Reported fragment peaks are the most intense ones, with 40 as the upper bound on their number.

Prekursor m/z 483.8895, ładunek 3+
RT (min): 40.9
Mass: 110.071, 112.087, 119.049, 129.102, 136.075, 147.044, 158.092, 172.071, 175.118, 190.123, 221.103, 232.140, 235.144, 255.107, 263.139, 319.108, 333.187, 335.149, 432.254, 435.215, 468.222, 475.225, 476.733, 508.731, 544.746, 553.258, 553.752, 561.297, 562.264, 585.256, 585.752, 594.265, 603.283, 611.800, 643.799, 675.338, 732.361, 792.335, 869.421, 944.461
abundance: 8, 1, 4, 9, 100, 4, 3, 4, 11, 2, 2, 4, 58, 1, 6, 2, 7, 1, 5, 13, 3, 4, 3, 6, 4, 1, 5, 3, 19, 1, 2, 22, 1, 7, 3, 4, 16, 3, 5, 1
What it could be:
1. YVGNM[Oxidation]HGNEVTGR, 99%
Bonds covered: 11 of 12
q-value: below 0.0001
Observed mass: 1448.647 Da
Assignments: {"imm(Y)": 136.075, "a2": 235.144, "y11++": 594.265, "y11-CH4SO++": 562.264, "y7": 732.361, "y8++": 435.215, "y1": 175.118, "imm(H)": 110.071, "y3": 333.187, "y12-CH4SO++": 611.800, "b2": 263.139, "y9++": 508.731, "y4": 432.254, "y8": 869.421, "y2": 232.140, "internal-GN": 172.071, "y6": 675.338, "y9-CH4SO++": 476.733, "y5": 561.297, "y1-NH3": 158.092, "y12++": 643.799, "internal-GNM[Oxidation]": 319.108, "y11-NH3++": 585.752, "imm(R-NH3)": 112.087, "y11-H2O++": 585.256}

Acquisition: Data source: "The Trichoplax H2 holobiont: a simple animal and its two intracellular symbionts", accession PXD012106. Biological source: Trichoplax sp. H2. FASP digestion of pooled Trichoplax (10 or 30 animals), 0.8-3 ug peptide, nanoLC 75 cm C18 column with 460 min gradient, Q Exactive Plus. Experimental condition: material: whole animals. Digestion: trypsin. Precursor fragmentation: HCD.